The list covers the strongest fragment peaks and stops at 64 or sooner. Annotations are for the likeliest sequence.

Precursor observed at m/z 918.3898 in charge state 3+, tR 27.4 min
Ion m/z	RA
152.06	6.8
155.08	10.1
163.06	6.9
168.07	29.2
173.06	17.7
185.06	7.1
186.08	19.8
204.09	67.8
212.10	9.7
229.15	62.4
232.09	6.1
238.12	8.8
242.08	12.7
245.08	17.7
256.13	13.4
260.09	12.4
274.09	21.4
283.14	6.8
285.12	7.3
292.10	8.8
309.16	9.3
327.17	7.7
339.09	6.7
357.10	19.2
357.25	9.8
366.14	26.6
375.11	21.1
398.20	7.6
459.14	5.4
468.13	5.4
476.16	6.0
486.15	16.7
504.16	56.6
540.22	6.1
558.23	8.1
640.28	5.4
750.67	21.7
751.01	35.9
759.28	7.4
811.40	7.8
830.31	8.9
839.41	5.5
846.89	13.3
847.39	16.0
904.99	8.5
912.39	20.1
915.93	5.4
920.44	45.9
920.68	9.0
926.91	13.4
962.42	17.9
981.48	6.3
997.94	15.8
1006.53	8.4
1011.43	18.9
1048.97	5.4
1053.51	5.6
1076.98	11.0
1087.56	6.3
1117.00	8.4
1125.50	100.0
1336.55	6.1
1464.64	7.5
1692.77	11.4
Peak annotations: {"internal-PG": 155.08, "b2": 173.06, "internal-PN": 212.10, "y2": 229.15, "a3": 232.09, "internal-PGT-H2O": 238.12, "b3-H2O": 242.08, "internal-DE": 245.08, "internal-PGT": 256.13, "b3": 260.09, "internal-PGTA": 327.17, "b4-H2O": 357.10, "y3": 357.25, "b4": 375.11, "internal-PGTAA": 398.20, "a5": 476.16, "b5-H2O": 486.15, "b5": 504.16, "internal-PGTAAC[Carbamidomethyl]": 558.23, "internal-PNGSFH": 640.28, "b8": 759.28, "b9": 830.31, "y15++": 846.89, "y15++ iso1": 847.39, "precursor-H2O+++": 912.39, "y16++": 926.91, "y17++": 962.42, "y18++": 997.94, "y9": 1053.51, "y20++": 1076.98, "y21-NH3++": 1117.00, "y21++": 1125.50, "y15": 1692.77}
Candidate peptides: {"DGSDEPGTAAC[Carbamidomethyl]PNGSFHC[Carbamidomethyl]TNTGYKPL": 0.90}
Mods: carbamidomethylation on C11 and carbamidomethylation on C18 | Molecular formula: C114H169N33O43S2 | Theoretical neutral mass: 2752.1493 Da | Precursor mass error: -0.6 ppm | Backbone bonds with an ion: 12 of 25 | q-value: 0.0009 | Neutral mass: 2752.148 Da

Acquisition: Digest: trypsin. Fragmentation type: HCD.